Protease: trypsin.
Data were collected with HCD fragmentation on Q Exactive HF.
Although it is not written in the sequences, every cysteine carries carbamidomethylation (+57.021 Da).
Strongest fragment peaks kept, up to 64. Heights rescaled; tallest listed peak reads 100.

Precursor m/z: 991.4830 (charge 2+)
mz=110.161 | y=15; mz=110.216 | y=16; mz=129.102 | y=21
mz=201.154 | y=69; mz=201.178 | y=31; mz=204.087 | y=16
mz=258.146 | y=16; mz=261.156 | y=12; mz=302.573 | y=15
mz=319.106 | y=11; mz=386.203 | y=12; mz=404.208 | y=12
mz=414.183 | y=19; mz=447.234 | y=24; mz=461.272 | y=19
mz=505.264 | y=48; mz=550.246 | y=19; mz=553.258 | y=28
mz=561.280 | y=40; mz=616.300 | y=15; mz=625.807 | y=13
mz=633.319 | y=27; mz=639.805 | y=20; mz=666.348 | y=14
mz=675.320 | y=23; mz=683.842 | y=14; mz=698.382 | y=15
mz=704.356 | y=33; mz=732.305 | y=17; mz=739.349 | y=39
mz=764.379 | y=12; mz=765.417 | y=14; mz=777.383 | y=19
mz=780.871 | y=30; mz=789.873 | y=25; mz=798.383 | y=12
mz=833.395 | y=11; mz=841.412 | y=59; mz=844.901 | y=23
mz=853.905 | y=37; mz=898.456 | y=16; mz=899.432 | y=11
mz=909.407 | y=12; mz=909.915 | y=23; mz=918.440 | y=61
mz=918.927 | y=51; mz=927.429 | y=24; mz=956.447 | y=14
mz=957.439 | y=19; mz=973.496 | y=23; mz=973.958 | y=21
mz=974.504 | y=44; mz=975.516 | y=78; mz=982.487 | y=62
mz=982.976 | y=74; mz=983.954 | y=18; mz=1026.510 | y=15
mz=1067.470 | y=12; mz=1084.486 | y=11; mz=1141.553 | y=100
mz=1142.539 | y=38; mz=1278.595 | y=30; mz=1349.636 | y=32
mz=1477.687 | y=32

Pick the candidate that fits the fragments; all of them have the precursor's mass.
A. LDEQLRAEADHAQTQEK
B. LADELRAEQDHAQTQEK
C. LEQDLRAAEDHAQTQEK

B - LADELRAEQDHAQTQEK. Matched b and y ions per candidate: 17 for A, 22 for B and 17 for C.

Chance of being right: 99%
Annotation:
| m/z | ion |
|---|---|
| 129.102 | y(1)-H2O |
| 258.146 | y(2)-H2O |
| 386.203 | y(3)-H2O |
| 404.208 | y(3) |
| 505.264 | y(4) |
| 616.300 | y(5)-NH3 |
| 633.319 | y(5) |
| 639.805 | b(11)^2 |
| 675.320 | b(12)^2 |
| 698.382 | b(6) |
| 704.356 | y(6) |
| 739.349 | b(13)^2 |
| 777.383 | y(13)^2 |
| 780.871 | b(14)-H2O^2 |
| 789.873 | b(14)^2 |
| 833.395 | y(14)-NH3^2 |
| 841.412 | y(7) |
| 844.901 | b(15)-H2O^2 |
| 853.905 | b(15)^2 |
| 898.456 | b(8) |
| 899.432 | y(15)^2 |
| 909.407 | b(16)-H2O^2 |
| 909.915 | b(16)-NH3^2 |
| 918.440 | b(16)^2 |
| 956.447 | y(8) |
| 982.487 | precursor-H2O^2 |
| 982.976 | precursor-NH3^2 |
| 1026.510 | b(9) |
| 1067.470 | y(9)-NH3 |
| 1084.486 | y(9) |
| 1141.553 | b(10) |
| 1278.595 | b(11) |
| 1349.636 | b(12) |
| 1477.687 | b(13) |